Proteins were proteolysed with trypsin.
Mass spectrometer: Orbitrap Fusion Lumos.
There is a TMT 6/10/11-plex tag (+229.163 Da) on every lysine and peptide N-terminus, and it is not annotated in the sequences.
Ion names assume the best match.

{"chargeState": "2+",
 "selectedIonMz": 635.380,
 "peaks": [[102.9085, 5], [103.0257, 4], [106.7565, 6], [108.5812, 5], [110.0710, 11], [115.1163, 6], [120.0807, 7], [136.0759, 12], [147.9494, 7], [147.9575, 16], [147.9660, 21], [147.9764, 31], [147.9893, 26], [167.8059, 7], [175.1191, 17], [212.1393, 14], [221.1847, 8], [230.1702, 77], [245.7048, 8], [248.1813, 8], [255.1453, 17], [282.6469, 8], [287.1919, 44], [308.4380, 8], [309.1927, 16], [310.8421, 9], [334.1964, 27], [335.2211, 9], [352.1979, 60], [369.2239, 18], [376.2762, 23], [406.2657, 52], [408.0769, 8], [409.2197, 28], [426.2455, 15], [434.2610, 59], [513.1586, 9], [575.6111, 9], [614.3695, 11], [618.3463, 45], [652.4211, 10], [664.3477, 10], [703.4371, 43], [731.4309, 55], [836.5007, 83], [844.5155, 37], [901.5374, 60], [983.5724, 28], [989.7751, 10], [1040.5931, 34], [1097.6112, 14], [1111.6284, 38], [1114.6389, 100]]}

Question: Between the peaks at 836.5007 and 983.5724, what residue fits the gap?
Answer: Difference 147.0717, in line with phenylalanine (F) (residue mass 147.0684).

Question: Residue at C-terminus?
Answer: R, that is, arginine.

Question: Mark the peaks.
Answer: 175.1191 (y1), 369.2239 (y3), 426.2455 (y4), 652.4211 (y6), 836.5007 (y8), 983.5724 (y9), 287.1919 (b1), 434.2610 (b2), 618.3463 (b4), 731.4309 (b5), 844.5155 (b6), 901.5374 (b7), 255.1453 (y2-NH3), 352.1979 (y3-NH3), 409.2197 (y4-NH3), 406.2657 (a2), 703.4371 (a5), 120.0807 (imm(F)), 230.1702 (intact tag)

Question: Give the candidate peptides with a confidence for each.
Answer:
  GFPSILGPPR (confident, 99%)

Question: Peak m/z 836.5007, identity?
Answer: At m/z 836.5007: y8, corresponding to the last 8 residues (PSILGPPR), charge 1+.

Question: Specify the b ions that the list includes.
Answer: b1, b2, b4, b5, b6 and b7.